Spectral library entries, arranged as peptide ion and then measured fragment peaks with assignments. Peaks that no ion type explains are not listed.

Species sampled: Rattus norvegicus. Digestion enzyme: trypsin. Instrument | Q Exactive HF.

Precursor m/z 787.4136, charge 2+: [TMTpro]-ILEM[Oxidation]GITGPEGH
110.071	79	imm H
156.077	100	y1
213.098	63	y2
284.124	11	int(GPE)
305.214	16	cleaved tag
390.303	17	a1
418.298	40	b1
439.193	35	y4
496.215	50	y5
531.382	24	b2
597.262	40	y6
660.425	36	b3
743.462	12	b4-CH4SO
800.483	36	b5-CH4SO
807.460	17	b4
864.481	31	b5
913.566	32	b6-CH4SO
949.571	13	a6
977.566	23	b6
1014.616	21	b7-CH4SO
1071.637	21	b8-CH4SO
1078.615	13	b7
1135.637	12	b8
1573.819	26	precursor
Probability: 0.99

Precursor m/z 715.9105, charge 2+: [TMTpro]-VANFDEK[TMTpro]
305.214	69	cleaved tag
376.288	51	a1
404.283	100	b1
451.320	59	y1
475.320	42	b2
562.352	11	y2-H2O
580.362	80	y2
589.363	44	b3
695.390	44	y3
707.397	14	precursor-NH3^2
708.436	18	a4
736.431	28	b4
842.458	37	y4
851.457	88	b5
956.500	41	y5
980.501	43	b6
1027.538	89	y6
Probability: 0.99